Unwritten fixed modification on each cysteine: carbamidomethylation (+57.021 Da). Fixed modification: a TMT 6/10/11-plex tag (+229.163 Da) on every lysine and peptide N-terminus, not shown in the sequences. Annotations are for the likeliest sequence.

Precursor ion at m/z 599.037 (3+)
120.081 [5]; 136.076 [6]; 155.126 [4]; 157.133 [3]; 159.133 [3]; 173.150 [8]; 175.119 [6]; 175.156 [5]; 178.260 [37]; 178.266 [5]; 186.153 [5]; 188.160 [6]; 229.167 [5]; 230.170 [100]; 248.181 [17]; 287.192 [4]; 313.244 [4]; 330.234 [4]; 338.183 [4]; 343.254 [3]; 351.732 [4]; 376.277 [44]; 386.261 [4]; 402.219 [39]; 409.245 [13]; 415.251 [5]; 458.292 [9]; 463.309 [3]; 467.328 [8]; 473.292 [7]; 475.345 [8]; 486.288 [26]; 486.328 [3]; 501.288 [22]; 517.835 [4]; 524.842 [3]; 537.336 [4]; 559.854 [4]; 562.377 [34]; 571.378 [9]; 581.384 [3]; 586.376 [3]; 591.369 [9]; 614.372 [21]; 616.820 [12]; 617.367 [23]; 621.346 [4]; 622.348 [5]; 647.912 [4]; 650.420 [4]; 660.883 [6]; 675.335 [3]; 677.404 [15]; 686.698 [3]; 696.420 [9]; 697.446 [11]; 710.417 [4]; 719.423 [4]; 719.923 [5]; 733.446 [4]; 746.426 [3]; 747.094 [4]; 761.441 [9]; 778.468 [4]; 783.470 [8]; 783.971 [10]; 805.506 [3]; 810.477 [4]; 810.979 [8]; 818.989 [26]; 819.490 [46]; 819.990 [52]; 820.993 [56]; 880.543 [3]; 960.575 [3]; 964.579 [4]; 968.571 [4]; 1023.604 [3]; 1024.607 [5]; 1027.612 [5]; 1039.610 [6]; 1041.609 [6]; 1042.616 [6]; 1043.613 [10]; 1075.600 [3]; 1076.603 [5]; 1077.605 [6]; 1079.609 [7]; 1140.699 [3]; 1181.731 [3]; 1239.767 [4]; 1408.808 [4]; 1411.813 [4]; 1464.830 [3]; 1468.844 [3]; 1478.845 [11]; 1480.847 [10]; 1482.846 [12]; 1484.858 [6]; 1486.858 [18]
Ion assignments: y(1) +K 376.28, y(2) +V 475.35, y(3) +S 562.38, y(4) +D 677.40, y(5)²⁺ +K 517.84, y(6) +F 1181.73, y(6)²⁺ 591.37, y(7)²⁺ +I 647.91, y(8)²⁺ +V 697.45, b(1) +G 287.19, b(2) +D 402.22, b(3) +V 501.29, b(4) +I 614.37, b(5) +F 761.44, b(6)²⁺ +K 559.85, b(7)²⁺ +D 617.37, b(8)²⁺ +S 660.88, b(9)²⁺ +V 710.42, a(3) 473.29, a(4) 586.38, a(5) 733.45, imm(F) 120.08, tag ion 230.17
Best hit: GDVIFKDSVK
Certainty: 99%
Modified residues: only the fixed ones; Chemical formula: C74[13C]12H142N15[15N]3O22; Matched intensity: 37%; Bonds covered: 9 of 9; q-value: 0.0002; Residues the ladder does not order: none

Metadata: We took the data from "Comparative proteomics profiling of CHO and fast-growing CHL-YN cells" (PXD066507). Sample from Cricetulus griseus. Sample details: tmt channels: CHO-K1-IgG cells, CHL-YN-IgG cells, lung tissue (triplicates); fraction: 12. The protein sample was treated with trypsin for digestion. MS/MS on Orbitrap Fusion Lumos, fragmentation by HCD.